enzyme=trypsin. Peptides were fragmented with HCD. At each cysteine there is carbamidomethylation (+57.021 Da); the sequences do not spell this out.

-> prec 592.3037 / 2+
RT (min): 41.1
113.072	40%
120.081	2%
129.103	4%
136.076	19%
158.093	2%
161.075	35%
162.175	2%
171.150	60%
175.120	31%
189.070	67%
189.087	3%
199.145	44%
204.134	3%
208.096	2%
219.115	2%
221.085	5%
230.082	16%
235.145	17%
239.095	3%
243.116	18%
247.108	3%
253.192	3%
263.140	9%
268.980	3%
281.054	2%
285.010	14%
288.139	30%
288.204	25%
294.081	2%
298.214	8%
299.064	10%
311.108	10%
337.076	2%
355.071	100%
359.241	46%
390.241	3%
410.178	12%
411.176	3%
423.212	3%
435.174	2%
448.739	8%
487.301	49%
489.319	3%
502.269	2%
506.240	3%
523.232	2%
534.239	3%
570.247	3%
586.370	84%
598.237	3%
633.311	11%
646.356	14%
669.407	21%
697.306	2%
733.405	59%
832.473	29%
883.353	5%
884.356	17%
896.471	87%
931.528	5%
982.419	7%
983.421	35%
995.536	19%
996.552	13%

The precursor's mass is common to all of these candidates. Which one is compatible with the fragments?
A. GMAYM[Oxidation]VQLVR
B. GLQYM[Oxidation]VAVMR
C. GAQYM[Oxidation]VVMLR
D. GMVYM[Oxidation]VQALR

Answer: D
How many b and y ions does each candidate match? 3 for A, 1 for B, 2 for C and 13 for D.

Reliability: 99%
Peaks accounted for: y7 896.471; y5 586.370; b2 189.070; y6 733.405; y4 487.301; y3 359.241; a2 161.075; y1 175.120; b3 288.139; y7-64 832.473; y2 288.204; y6-64 669.407; Imm-Y 136.076; y8 995.536; int. VY-28 235.145; int. VYM[Oxidation] 410.178; b6-64 633.311; int. YM[Oxidation] 311.108; int. VY 263.140; y7^2 448.739; b5-64 534.239; b5 598.237; a5 570.247; b6 697.306; y1-17 158.093